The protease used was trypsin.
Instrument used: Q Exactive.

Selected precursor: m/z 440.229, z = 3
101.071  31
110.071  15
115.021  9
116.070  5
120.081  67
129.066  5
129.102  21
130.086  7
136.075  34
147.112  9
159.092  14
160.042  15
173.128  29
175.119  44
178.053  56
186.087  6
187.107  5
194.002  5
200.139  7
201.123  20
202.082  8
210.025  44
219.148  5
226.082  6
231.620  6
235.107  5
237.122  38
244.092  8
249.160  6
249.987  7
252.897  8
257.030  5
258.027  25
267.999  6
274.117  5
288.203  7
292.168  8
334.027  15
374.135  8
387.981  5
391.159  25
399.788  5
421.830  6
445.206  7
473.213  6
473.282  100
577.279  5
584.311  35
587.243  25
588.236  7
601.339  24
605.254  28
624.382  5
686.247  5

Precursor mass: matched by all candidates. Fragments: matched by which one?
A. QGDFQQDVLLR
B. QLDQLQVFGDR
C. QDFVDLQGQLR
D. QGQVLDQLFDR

QDFVDLQGQLR, candidate C. Matching b and y ions: 3 for A, 1 for B, 7 for C and 2 for D.

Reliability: 0.99
Annotated peaks: [(175.119, "y1"), (288.203, "y2"), (473.282, "y4"), (601.339, "y5"), (244.092, "b2"), (391.159, "b3"), (605.254, "b5"), (584.311, "y5-NH3"), (226.082, "b2-H2O"), (374.135, "b3-NH3"), (587.243, "b5-H2O"), (101.071, "a1"), (186.087, "QG internal"), (120.081, "imm(F)")]